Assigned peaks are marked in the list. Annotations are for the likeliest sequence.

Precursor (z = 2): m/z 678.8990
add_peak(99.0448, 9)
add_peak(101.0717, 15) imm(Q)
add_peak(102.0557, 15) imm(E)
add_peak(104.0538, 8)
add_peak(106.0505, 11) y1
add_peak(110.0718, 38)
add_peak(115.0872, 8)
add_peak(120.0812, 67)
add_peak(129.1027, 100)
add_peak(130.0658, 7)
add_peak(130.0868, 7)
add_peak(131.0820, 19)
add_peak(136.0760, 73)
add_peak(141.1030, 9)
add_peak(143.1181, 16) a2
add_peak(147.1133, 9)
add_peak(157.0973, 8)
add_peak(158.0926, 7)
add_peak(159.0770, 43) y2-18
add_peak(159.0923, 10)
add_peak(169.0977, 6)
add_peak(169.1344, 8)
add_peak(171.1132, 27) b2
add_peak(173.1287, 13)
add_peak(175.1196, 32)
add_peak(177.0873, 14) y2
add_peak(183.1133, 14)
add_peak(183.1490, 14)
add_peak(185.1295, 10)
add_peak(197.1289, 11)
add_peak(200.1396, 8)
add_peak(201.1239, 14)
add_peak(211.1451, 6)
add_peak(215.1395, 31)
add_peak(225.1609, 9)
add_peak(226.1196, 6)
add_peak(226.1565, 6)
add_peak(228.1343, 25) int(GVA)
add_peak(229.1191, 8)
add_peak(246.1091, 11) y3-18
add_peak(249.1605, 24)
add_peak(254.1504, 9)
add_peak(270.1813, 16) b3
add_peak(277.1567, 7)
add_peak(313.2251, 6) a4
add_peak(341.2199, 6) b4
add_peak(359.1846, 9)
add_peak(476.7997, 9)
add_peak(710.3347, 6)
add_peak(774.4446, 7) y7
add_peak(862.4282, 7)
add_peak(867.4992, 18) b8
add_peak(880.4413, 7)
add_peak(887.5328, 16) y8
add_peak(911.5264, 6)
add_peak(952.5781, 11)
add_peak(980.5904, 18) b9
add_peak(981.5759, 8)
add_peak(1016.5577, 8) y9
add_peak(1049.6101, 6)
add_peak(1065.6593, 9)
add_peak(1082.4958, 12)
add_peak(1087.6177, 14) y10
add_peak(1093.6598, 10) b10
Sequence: LGVAEIRQLLSAS (very strong, 99%)
Calculated monoisotopic mass: 1355.7773 Da; Mass error: +4.6 ppm; Explained intensity: 30%; Backbone bonds with an ion: 10 of 12; Taxon: Nitrospira moscoviensis; Observed mass: 1355.783 Da; Order not fixed by the main ion series: L1-G2, R7-Q8

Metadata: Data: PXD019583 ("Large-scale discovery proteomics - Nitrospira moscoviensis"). The sample is from Nitrospira moscoviensis. Recorded for this sample: strain: M-1; genome: NZ_CP011801.1; material: cells; medium: NOB mineral salts medium with nitrite; setting: membrane bioreactor, steady state; extract: membrane protein fraction (DDM solubilised). Proteolysis: trypsin. Acquisition instrument: Q Exactive.